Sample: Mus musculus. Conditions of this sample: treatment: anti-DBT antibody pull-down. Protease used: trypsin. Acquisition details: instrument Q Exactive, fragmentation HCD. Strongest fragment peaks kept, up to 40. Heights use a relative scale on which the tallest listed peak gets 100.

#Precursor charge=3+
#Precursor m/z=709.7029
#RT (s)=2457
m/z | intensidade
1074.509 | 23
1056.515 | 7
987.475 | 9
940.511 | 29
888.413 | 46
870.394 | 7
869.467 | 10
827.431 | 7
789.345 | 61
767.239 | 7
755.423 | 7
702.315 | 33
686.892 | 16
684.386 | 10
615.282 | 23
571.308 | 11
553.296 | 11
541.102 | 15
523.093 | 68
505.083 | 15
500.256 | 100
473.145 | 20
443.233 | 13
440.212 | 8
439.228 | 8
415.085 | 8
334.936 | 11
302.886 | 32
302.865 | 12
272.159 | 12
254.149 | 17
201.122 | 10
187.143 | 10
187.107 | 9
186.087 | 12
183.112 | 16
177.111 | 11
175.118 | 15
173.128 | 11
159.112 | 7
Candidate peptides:
* LSAVEAIANAISVVSSN(+0.98)GPGNR [99%]
Modifications: deamidation on N17; Precursor mass error: -4.6 ppm; Intensity explained: 66%; Bond coverage: 16 of 21; Protein: E3 ubiquitin-protein ligase UBR5 (Ubr5, Q80TP3); Protein positions: 950-971; Observed mass: 2126.087 Da
Peaks accounted for: 159.112: internal-SV-CO, 173.128: a2, 175.118: y1, 183.112: b2-H2O, 186.087: internal-AN, 187.107: internal-SV, 201.122: b2, 254.149: b3-H2O, 272.159: b3, 443.233: y4, 500.256: y5, 553.296: b6-H2O, 571.308: b6, 615.282: y6, 684.386: b7, 702.315: y7, 755.423: b8, 789.345: y8, 869.467: b9, 870.394: y9-H2O, 888.413: y9, 940.511: b10, 987.475: y10, 1074.509: y11